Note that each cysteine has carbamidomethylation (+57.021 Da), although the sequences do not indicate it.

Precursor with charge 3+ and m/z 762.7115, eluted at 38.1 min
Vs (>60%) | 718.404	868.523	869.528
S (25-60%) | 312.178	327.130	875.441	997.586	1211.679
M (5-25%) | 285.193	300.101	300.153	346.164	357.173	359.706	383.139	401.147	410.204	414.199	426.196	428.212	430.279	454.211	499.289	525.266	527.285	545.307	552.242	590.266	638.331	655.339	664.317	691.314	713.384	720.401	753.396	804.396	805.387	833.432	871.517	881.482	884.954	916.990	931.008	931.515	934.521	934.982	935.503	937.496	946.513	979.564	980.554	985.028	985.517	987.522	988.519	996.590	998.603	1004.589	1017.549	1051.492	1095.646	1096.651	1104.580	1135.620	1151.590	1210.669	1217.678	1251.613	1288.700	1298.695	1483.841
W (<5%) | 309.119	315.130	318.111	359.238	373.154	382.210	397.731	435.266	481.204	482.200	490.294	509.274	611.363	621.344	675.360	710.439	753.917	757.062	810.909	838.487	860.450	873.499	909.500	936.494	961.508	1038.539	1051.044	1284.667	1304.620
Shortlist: {"EGMTVEDVHALSAIDPWFLR": 0.99}
Formula: C103H156N26O31S; Monoisotopic mass: 2285.1151 Da; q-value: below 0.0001; Measured neutral mass: 2285.113 Da; Stretches of unproven order: E1-M3, T4-V5, E6-V8, F18-R20
Interpreted peaks: 435.266 y(3), 621.344 y(4), 718.404 y(5), 359.706 y(5)^2+, 833.432 y(6), 946.513 y(7), 1017.549 y(8), 509.274 y(8)^2+, 1104.580 y(9), 1217.678 y(10), 1288.700 y(11), 713.384 y(12)^2+, 884.954 y(15)^2+, 318.111 b(3), 753.917 y(13)-H2O^2+, 300.101 b(3)-H2O, 401.147 b(4)-H2O, 300.153 int AID, 481.204 int EDVH
Likely co-fragmented peptide: AGALDVQPLLDALAR [z=2] - 359.238 y(3), 428.212 b(5), 430.279 y(4), 527.285 b(6), 545.307 y(5), 655.339 b(7), 868.523 y(8), 1095.646 y(10), 1210.669 y(11)

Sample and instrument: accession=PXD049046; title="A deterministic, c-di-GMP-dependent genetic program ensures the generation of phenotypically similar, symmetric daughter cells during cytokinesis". The sample was prepared from Myxococcus xanthus. Recorded for this sample: material: cells; treatment: biotin 100 µM and cephalexin 35 µg/ml; time: 4 h; medium: 1% CTT liquid medium; extract: streptavidin enrichment of biotinylated proteins, on-bead tryptic digest. The enzyme used for digestion was trypsin. The instrument in this experiment was Orbitrap Exploris 480; ions were fragmented by HCD.